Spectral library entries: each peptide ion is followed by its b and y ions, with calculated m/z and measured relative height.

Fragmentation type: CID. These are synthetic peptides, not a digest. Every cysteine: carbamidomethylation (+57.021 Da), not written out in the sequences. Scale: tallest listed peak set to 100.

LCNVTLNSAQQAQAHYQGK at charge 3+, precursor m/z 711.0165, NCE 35
274.1220	12 <b_2>
388.1649	5 <b_3>
487.2333	10 <b_4>
495.2562	2 <y_4>
515.7569	1 <y_9 2+>
579.7861	1 <y_10 2+>
588.2810	2 <b_5>
615.3047	4 <y_11 2+>
632.3151	2 <y_5>
658.8207	6 <y_12 2+>
701.3651	4 <b_6>
703.3522	2 <y_6>
772.3842	18 <y_14 2+>
815.4080	4 <b_7>
822.9081	74 <y_15 2+>
831.4108	2 <y_7>
872.4423	19 <y_16 2+>
902.4479	3 <y_8>
929.4637	100 <y_17 2+>
1009.4791	6 <y_18 2+>

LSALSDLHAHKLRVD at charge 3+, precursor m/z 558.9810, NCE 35
201.1234	4 <b_2>
272.1605	3 <b_3>
385.2445	2 <b_4>
419.7483	1 <y_7 2+>
454.7455	1 <b_9 2+>
488.2778	4 <y_8 2+>
502.2984	2 <y_4>
523.2749	3 <b_10 2+>
544.8198	7 <y_9 2+>
587.3035	2 <b_6>
602.3333	7 <y_10 2+>
630.3933	1 <y_5>
645.8493	61 <y_11 2+>
702.3913	23 <y_12 2+>
737.9099	100 <y_13 2+>
771.4492	1 <b_14 2+>
781.4259	54 <y_14 2+>

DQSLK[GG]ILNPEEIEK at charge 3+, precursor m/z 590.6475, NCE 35
244.0928	25 <b_2>
259.6447	1 <y_4 2+>
276.1554	1 <y_2>
331.1248	6 <b_3>
372.6924	47 <y_6 2+>
389.2395	3 <y_3>
400.2191	1 <b_6 2+>
429.7138	25 <y_7 2+>
444.2089	7 <b_4>
456.7611	18 <b_7 2+>
486.2558	13 <y_8 2+>
513.7825	21 <b_8 2+>
518.2820	4 <y_4>
542.7979	10 <y_9 2+>
562.3090	13 <b_9 2+>
647.3246	3 <y_5>
663.8668	33 <y_10 2+>
686.3468	8 <b_5>
691.3515	1 <b_11 2+>
720.4089	35 <y_11 2+>
744.3774	97 <y_6>
763.9249	100 <y_12 2+>
799.4308	16 <b_6>
812.4149	4 <b_13 2+>
827.9542	6 <y_13 2+>
858.4203	52 <y_7>
912.5149	11 <b_7>
971.5044	6 <y_8>
1026.5579	6 <b_8>
1084.5885	2 <y_9>

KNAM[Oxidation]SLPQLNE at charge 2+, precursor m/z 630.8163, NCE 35
243.1452	2 <b_2>
262.1034	9 <y_2>
375.1874	5 <y_3>
461.2177	4 <b_4>
500.2682	11 <b_9 2+>
503.2460	1 <y_4>
548.2497	19 <b_5>
557.2897	43 <b_10 2+>
600.2988	97 <y_5>
661.3338	100 <b_6>
713.3828	4 <y_6>
758.3865	2 <b_7>
800.4149	4 <y_7>
886.4451	17 <b_8>
947.4503	1 <y_8>
999.5292	31 <b_9>
1018.4874	4 <y_9>
1113.5721	2 <b_10>

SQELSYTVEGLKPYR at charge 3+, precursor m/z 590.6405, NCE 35
216.0979	10 <b_2>
345.1405	6 <b_3>
435.2350	2 <y_3>
458.2245	3 <b_4>
531.8007	2 <y_9 2+>
545.2566	2 <b_5>
563.3300	2 <y_4>
613.3324	6 <y_10 2+>
656.8484	32 <y_11 2+>
713.3904	33 <y_12 2+>
777.9117	100 <y_13 2+>

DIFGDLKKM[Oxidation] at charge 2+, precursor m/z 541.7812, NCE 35
166.0532	2 <y_1>
229.1183	9 <b_2>
294.1482	5 <y_2>
325.6807	1 <y_5 2+>
354.1915	4 <y_6 2+>
376.1867	3 <b_3>
422.2432	5 <y_3>
427.7257	100 <y_7 2+>
433.2082	3 <b_4>
484.2677	20 <y_8 2+>
535.3272	9 <y_4>
548.2351	1 <b_5>
650.3542	7 <y_5>
661.3192	3 <b_6>
707.3756	30 <y_6>
854.4440	25 <y_7>
917.5091	8 <b_8>

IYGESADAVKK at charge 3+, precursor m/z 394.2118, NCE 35
277.1547	10 <b_2>
359.7083	3 <y_7 2+>
445.3133	1 <y_4>
452.7404	100 <y_9 2+>
534.2720	54 <y_10 2+>
718.4094	1 <y_7>

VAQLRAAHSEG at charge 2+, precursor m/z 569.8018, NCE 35
171.1128	2 <b_2>
292.1139	7 <y_3>
299.1714	7 <b_3>
355.7190	1 <b_7 2+>
412.2554	5 <b_4>
420.7198	2 <y_8 2+>
424.2485	59 <b_8 2+>
429.1729	31 <y_4>
467.7645	64 <b_9 2+>
484.7491	35 <y_9 2+>
500.2100	6 <y_5>
520.2676	27 <y_10 2+>
532.2858	100 <b_10 2+>
639.3937	10 <b_6>
710.4308	58 <b_7>
727.3482	12 <y_7>
840.4323	14 <y_8>
847.4897	46 <b_8>
934.5217	3 <b_9>
968.4908	6 <y_9>

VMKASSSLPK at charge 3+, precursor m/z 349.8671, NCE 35
147.1128	5 <y_1>
222.6445	3 <y_4 2+>
231.1162	6 <b_2>
244.1656	11 <y_2>
259.1438	3 <b_5 2+>
266.1605	2 <y_5 2+>
302.6598	3 <b_6 2+>
345.1951	2 <y_7 2+>
357.2496	6 <y_3>
402.7178	6 <b_8 2+>
409.2425	60 <y_8 2+>
430.2483	2 <b_4>
444.2816	14 <y_4>
451.2442	9 <b_9 2+>
474.7628	100 <y_9 2+>
531.3137	3 <y_5>
689.3828	6 <y_7>
691.3444	2 <b_7>

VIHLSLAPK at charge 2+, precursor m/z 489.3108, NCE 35
213.1598	3 <b_2>
244.1656	8 <y_2>
315.2027	3 <y_3>
332.2130	2 <b_6 2+>
350.2187	16 <b_3>
383.2345	100 <y_7 2+>
428.2867	2 <y_4>
439.7766	13 <y_8 2+>
463.3027	5 <b_4>
515.3188	15 <y_5>
550.3348	1 <b_5>
628.4028	26 <y_6>
663.4188	3 <b_6>
734.4559	10 <b_7>
765.4617	28 <y_7>

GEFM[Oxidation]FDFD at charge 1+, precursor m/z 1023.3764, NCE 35
481.1751	7 <b_4>
543.2086	5 <y_4>
628.2436	11 <b_5>
690.2440	5 <y_5>
743.2705	20 <b_6>
837.3124	11 <y_6>
890.3389	100 <b_7>